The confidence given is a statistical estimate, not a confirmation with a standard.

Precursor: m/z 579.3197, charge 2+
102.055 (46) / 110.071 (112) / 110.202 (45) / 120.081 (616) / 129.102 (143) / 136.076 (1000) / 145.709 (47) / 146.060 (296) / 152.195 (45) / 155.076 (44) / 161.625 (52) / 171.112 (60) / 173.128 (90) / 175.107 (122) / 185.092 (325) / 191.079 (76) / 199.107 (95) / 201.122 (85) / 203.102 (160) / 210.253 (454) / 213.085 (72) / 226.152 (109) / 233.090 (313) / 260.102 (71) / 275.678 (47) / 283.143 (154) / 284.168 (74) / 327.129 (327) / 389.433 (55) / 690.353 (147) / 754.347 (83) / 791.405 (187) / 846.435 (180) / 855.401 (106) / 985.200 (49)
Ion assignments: y2 284.168 | y7 846.435 | b2 199.107 | b6 690.353 | y1-H2O 129.102 | a2 171.112 | imm H 110.071 | imm Y 136.076
Suggested sequence: TPLSQYLAHK
Confidence: highly likely
Modifications: none; Intensity explained: 31%; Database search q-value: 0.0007; Source protein: Putative pyruvate, phosphate dikinase regulatory protein (yqfL, P54470); Location: 158-167; Protein's organism: Bacillus subtilis; Precursor neutral mass: 1156.625 Da

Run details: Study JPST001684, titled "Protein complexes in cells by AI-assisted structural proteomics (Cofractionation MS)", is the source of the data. Derived from Bacillus subtilis subsp. subtilis str. 168. The study maps protein–protein interactions in Bacillus subtilis by combining in-cell crosslinking MS, co-fractionation MS and AlphaFold-Multimer structure prediction. In this co-fractionation dataset, lysates of cells crosslinked in vivo with DSSO and of untreated cells (three replicates each) were separated by size exclusion chromatography and fractions analysed by label-free LC-MS/MS to compare co-elution profiles. The sample: strain: 168. Enzyme: trypsin. The peptides were measured on Q Exactive.